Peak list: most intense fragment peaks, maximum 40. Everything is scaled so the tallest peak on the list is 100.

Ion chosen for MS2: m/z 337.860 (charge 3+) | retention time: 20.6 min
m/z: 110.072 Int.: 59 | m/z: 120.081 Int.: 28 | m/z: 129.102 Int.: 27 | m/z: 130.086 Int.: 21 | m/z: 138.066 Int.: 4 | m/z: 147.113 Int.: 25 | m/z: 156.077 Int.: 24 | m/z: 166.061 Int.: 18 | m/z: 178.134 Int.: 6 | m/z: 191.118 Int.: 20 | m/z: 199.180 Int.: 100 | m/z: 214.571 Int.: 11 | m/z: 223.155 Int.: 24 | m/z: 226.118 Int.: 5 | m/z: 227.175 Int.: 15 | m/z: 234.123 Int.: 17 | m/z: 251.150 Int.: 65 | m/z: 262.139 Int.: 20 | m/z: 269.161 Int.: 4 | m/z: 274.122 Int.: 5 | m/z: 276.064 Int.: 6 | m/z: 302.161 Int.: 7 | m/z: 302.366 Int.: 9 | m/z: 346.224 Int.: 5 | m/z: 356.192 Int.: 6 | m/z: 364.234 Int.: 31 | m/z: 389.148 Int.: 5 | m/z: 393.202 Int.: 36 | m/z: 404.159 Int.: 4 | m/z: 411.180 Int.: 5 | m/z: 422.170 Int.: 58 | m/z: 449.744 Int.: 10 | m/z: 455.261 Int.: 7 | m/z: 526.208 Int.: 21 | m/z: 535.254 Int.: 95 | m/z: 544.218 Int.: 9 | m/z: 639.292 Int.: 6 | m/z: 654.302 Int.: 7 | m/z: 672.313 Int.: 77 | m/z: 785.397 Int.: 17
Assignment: IILHLC(cam)DK
Confidence in the match: firm
Modified residues: carbamidomethylation on C6
Formula: C45H78N12O12S
Calculated monoisotopic mass: 1010.5583 Da
Cleavages seen: 7 of 7
Neutral mass: 1010.558 Da
Residues the ladder does not order: none
Interpreted peaks: 199.180 (a2); 535.254 (y4); 672.313 (y5); 251.150 (int LH); 110.072 (immonium H); 422.170 (y3); 393.202 (y6²⁺); 364.234 (int ILH); 129.102 (y1-H2O); 147.113 (y1); 223.155 (int LH-CO); 526.208 (int HLC(cam)D); 130.086 (y1-NH3); 262.139 (y2); 785.397 (y6); 227.175 (b2); 449.744 (y7²⁺); 654.302 (y5-H2O); 276.064 (int C(cam)D); 411.180 (int HLC(cam)); 389.148 (int LC(cam)D); 274.122 (int LC(cam)); 404.159 (y3-H2O)

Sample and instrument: The sample under study is from Legionella pneumophila. The digest was prepared with trypsin. Data were collected with HCD fragmentation on Q Exactive.